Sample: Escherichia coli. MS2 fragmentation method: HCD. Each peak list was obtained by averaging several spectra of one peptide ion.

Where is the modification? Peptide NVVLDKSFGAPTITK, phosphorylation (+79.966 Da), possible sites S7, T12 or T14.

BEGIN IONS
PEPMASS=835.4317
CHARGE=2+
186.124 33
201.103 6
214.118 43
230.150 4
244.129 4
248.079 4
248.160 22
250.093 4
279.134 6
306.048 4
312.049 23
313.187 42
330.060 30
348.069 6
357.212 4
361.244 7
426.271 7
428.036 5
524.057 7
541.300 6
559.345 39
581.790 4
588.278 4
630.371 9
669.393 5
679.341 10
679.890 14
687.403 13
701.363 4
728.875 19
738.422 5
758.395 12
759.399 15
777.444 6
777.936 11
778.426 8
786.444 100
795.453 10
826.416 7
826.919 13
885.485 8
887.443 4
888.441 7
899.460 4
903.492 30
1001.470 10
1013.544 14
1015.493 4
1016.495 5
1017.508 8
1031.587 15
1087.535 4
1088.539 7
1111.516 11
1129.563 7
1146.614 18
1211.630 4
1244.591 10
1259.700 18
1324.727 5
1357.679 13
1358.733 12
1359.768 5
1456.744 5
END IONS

S7 bears the modification, and the peptide is NVVLDKS[Phospho]FGAPTITK. S7 accounts for y5 at 559.345 and y7 at 687.403, which T12 cannot do. Compatible with y2 at 248.160, y5 at 559.345 and y7 at 687.403: S7. Not compatible: T14.

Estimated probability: 0.99
Identified fragments:
- 186.124: a2
- 214.118: b2
- 230.150: y2-H2O
- 244.129: int DK
- 248.160: y2
- 313.187: b3
- 357.212: int LDK
- 361.244: y3
- 426.271: b4
- 541.300: b5
- 559.345: y5
- 669.393: b6
- 679.341: y12 2+
- 679.890: y13-H3PO4 2+
- 687.403: y7
- 728.875: y13 2+
- 786.444: precursor-H3PO4 2+
- 826.919: precursor-NH3 2+
- 885.485: b8-H3PO4
- 903.492: y9-H3PO4
- 1001.470: y9
- 1013.544: b10-H3PO4
- 1031.587: y10-H3PO4
- 1111.516: b10
- 1129.563: y10
- 1146.614: y11-H3PO4
- 1244.591: y11
- 1259.700: y12-H3PO4
- 1324.727: b13-H3PO4
- 1357.679: y12
- 1456.744: y13